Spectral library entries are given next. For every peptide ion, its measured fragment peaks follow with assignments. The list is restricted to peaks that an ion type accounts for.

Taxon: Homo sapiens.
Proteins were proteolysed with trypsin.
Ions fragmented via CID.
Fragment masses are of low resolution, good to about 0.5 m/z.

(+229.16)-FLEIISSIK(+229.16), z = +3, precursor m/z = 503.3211
332.3 (78) <y4(2+)>
376.2 (999) <y1>
423.7 (190) <b5(2+)>
457.8 (41) <b6-H2O(2+)>
466.9 (166) <b6(2+)>
489.3 (248) <y2>
567.2 (314) <b8(2+)>
576.2 (68) <y3>
619.1 (23) <b3>
732.3 (106) <b4>
845.3 (40) <b5>
Assignment confidence: 0.99

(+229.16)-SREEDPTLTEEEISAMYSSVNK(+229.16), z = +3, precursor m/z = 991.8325
423.9 (161) <b5(2+)>
490.3 (149) <y2>
589.4 (112) <y3>
676.4 (152) <y4>
759.3 (999) <b11(2+)>
763.3 (222) <y5>
764.5 (122) <y5+i>
823.7 (298) <b12(2+)>
846.4 (385) <b5>
847.4 (116) <b5+i>
880.3 (314) <b13(2+)>
923.9 (231) <b14(2+)>
926.3 (363) <y6 or b6-NH3>
950.1 (320) <b15-H2O(2+)>
965.5 (116) <y15(2+)>
1024.9 (343) <b16(2+)>
1057.4 (150) <y7>
1106.4 (288) <b17(2+)>
1215.5 (131) <y9>
1216.5 (114) <y9+i>
1827.8 (172) <b14-H2O>
Assignment confidence: 0.99

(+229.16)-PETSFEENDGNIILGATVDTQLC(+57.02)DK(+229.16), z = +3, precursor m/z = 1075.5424
376.2 (309) <y1>
491.2 (123) <y2>
651.3 (515) <y3>
764.3 (547) <y4>
765.2 (125) <y4+i>
782.0 (999) <b12(2+)>
832.4 (120) <y13(2+)>
838.5 (354) <b13(2+)>
892.2 (176) <y5>
895.1 (255) <b14(2+)>
920.4 (133) <b6>
923.2 (127) <b15(2+)>
959.3 (200) <b16(2+)>
993.5 (350) <y6>
1000.4 (190) <b17-H2O(2+)>
1009.5 (139) <b17(2+)>
1031.5 (196) <y17(2+) or b7-H2O>
1049.9 (503) <b18-H2O(2+)>
1108.4 (615) <y7>
1109.4 (236) <y7+i>
1207.6 (200) <y8>
1287.4 (290) <b22(2+)>
1308.5 (235) <y9>
1309.6 (106) <y9+i>
1436.7 (169) <y11>
1675.9 (222) <b13>
1676.9 (123) <b13+i>
1789.0 (274) <b14>
Assignment confidence: 0.99

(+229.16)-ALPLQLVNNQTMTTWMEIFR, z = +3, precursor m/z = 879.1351
322.2 (545) <y2>
414.3 (365) <b2>
435.2 (860) <y3>
436.1 (334) <y3+i>
564.2 (877) <y4>
695.1 (735) <y5>
702.6 (828) <b11-H2O(2+)>
711.3 (999) <b11(2+)>
752.2 (648) <b5>
768.1 (771) <b12-H2O(2+)>
777.3 (420) <b12(2+)>
779.2 (330) <y12(2+)>
827.3 (370) <b13(2+) or y13-H2O(2+)>
836.8 (433) <y13(2+)>
942.4 (305) <y15(2+)>
964.4 (397) <y7-H2O or b7>
1083.3 (487) <y8>
1101.5 (418) <b17(2+)>
1315.6 (402) <y10>
1316.6 (318) <y10+i>
Assignment confidence: 0.99

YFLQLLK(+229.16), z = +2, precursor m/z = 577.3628
283.2 (134) <a2>
311.2 (227) <b2>
376.3 (916) <y1>
377.3 (63) <y1+i>
422.4 (188) <y5(2+)>
424.2 (145) <b3>
489.3 (999) <y2>
490.2 (127) <y2+i>
535.1 (93) <b4-NH3>
552.2 (202) <b4>
553.2 (33) <b4+i>
568.5 (109) <precursor-H2O(2+)>
602.4 (460) <y3>
603.3 (55) <y3+i>
637.3 (87) <a5>
648.3 (112) <b5-NH3>
665.4 (511) <b5>
713.4 (22) <y4-NH3>
730.5 (280) <y4>
761.5 (60) <b6-NH3>
778.3 (417) <b6>
779.5 (48) <b6+i>
843.5 (125) <y5>
Assignment confidence: 0.99